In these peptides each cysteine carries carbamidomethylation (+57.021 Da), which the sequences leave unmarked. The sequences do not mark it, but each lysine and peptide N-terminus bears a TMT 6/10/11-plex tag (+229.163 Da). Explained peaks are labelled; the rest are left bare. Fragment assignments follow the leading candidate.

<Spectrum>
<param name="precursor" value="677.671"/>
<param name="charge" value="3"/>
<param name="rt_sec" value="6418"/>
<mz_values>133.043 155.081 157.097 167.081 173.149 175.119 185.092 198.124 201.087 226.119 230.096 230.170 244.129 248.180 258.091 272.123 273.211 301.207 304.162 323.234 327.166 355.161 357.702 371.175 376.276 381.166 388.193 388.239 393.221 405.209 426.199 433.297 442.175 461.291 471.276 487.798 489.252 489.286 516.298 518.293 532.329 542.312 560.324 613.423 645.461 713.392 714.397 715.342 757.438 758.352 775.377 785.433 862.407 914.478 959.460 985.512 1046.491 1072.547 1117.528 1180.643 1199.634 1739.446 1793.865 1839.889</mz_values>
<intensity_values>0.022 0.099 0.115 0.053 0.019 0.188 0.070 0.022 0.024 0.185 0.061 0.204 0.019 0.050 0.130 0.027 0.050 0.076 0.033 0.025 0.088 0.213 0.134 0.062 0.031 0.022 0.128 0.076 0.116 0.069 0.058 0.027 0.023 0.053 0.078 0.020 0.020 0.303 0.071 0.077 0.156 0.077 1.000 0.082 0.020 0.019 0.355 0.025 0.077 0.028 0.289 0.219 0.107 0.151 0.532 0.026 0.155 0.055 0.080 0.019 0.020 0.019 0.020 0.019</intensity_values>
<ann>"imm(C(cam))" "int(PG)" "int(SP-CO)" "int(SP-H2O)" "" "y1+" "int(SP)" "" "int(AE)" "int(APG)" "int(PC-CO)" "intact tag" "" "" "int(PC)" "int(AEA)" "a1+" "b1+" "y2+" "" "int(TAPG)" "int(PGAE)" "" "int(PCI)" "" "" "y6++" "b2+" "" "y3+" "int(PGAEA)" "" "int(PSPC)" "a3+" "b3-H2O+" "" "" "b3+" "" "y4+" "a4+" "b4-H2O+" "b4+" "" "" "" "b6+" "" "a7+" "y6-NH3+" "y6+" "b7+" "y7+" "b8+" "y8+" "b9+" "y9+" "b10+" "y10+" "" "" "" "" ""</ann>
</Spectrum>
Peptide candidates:
- ASTAPGAEASPSPCITER | 99%
Mods: only the fixed ones
Backbone bonds with an ion: 15 of 17
Protein: ADP-ribosylation factor-like protein 6-interacting protein 4 (ARL6IP4, Q66PJ3)
Species: Homo sapiens
Stretches of unproven order: P5-G6, P13-C14

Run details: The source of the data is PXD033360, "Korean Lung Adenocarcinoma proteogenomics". The biological source of the sample is Homo sapiens. The sample: material: lung tissue; clinical group: never-smoker lung adenocarcinoma without EGFR or ALK alteration; extract: tryptic peptides, high-pH reversed-phase fraction, global proteome; fraction: 16. The protease here was trypsin. Note that the data were acquired on Q Exactive with HCD fragmentation.